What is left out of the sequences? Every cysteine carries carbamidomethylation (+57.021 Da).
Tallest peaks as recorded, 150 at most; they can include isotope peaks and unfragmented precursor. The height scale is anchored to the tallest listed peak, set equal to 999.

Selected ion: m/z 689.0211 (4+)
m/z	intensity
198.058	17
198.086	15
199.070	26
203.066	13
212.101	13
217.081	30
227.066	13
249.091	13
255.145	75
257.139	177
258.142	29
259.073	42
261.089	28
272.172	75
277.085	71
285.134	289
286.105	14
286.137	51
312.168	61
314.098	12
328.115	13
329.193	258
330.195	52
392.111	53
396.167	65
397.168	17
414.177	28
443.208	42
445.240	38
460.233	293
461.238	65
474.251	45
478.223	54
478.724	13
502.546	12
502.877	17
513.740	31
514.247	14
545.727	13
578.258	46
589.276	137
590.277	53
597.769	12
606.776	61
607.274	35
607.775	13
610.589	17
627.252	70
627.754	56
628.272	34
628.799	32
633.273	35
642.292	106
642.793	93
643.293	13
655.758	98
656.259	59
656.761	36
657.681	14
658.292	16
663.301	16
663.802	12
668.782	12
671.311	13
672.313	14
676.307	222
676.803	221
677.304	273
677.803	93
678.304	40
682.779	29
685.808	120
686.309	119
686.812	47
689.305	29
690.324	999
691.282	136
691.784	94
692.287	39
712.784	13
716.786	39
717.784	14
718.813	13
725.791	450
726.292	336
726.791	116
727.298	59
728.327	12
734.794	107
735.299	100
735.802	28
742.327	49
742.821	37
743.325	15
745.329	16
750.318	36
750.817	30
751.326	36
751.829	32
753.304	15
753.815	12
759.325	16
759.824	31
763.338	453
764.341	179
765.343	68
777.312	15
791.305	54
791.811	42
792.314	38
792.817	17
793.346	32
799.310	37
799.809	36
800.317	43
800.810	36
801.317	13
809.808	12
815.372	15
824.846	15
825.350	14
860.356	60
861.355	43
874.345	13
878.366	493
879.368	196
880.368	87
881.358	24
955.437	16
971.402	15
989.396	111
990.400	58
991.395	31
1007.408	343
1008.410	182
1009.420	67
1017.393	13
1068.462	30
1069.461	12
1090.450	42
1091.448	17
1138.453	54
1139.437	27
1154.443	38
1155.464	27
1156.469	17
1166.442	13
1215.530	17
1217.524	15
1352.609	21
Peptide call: HFESTGRAS(ph)AEGASMM(ox)EDSSEMGPR (prob. 85%); else HFESTGRAS(ph)AEGASM(ox)MEDSSEMGPR (prob. 10%)
The fragments leave the site open.
Modified residues: phosphorylation on S9 and oxidation on M16 | Theoretical neutral mass: 2752.0564 Da | Precursor error: -0.4 ppm | Explained intensity: 73% | Cleavages seen: 16 of 24 | Precursor neutral mass: 2752.055 Da
Interpreted peaks, taking the likeliest candidate: 272.17 y2 | 329.19 y3 | 460.23 y4 | 589.28 y5 | 676.31 y6 | 763.34 y7 | 878.37 y8 | 1007.41 y9 | 1154.44 y10 | 285.13 b2 | 414.18 b3 | 815.37 b7 | 627.25 b11^2 | 655.76 b12^2 | 691.28 b13^2 | 734.79 b14^2 | 800.32 b15^2 | 255.15 y2-NH3 | 312.17 y3-NH3 | 443.21 y4-NH3 | 658.29 y6-H2O | 745.33 y7-H2O | 860.36 y8-H2O | 989.40 y9-H2O | 1090.45 y10-CH4SO | 396.17 b3-H2O | 955.44 b9-H3PO4 | 478.22 b9-H3PO4^2 | 513.74 b10-H3PO4^2 | 578.26 b11-H3PO4^2 | 606.78 b12-H3PO4^2 | 642.29 b13-H3PO4^2 | 685.81 b14-H3PO4^2 | 725.79 b14-H2O^2 | 751.33 b15-H3PO4^2 | 791.31 b15-H2O^2 | 824.85 b16-H3PO4^2 | 257.14 a2 | 199.07 int ES-H2O | 203.07 int DS | 217.08 int ES | 249.09 int M(ox)E-CO | 259.07 int M(ox)E-H2O | 261.09 int EM | 277.09 int M(ox)E | 392.11 int M(ox)ED | 258.14 a2 iso1 | 286.14 b2 iso1 | 330.20 y3 iso1 | 397.17 b3-H2O iso1 | 461.24 y4 iso1 | 478.72 b9-H3PO4^2 iso1 | 514.25 b10-H3PO4^2 iso1 | 590.28 y5 iso1 | 607.27 b12-H3PO4^2 iso1 | 607.78 b12-H3PO4^2 iso2 | 627.75 b11^2 iso1 | 642.79 b13-H3PO4^2 iso1 | 643.29 b13-H3PO4^2 iso2 | 656.26 b12^2 iso1 | 656.76 b12^2 iso2 | 686.31 b14-H3PO4^2 iso1 | 686.81 b14-H3PO4^2 iso2 | 691.78 b13^2 iso1 | 692.29 b13^2 iso2 | 726.29 b14-H2O^2 iso1 | 726.79 b14-H2O^2 iso2 | 727.30 b14-H2O^2 iso3 | 735.30 b14^2 iso1 | 735.80 b14^2 iso2 | 751.83 b15-H3PO4^2 iso1 | 764.34 y7 iso1 | 765.34 y7 iso2 | 791.81 b15-H2O^2 iso1 | 792.31 b15-H2O^2 iso2 | 792.82 b15-H2O^2 iso3 | 800.81 b15^2 iso1 | 801.32 b15^2 iso2 | 825.35 b16-H3PO4^2 iso1 | 861.36 y8-H2O iso1 | 879.37 y8 iso1 | 880.37 y8 iso2 | 881.36 y8 iso3 | 990.40 y9-H2O iso1 | 991.40 y9-H2O iso2 | 1008.41 y9 iso1 | 1009.42 y9 iso2 | 1091.45 y10-CH4SO iso1 | 1155.46 y10 iso1 | 1156.47 y10 iso2

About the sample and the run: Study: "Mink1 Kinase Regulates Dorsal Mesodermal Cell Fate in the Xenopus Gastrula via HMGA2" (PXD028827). Taxonomy: Xenopus tropicalis. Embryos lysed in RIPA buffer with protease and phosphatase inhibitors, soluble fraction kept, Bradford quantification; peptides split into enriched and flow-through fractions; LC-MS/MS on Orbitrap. Recorded for this sample: material: whole embryo lysate, soluble fraction; genotype: mink1 crispant; treatment: Cas9 with mink1 sgRNA injection; time: stage 12. Spectra were acquired on LTQ Orbitrap Elite.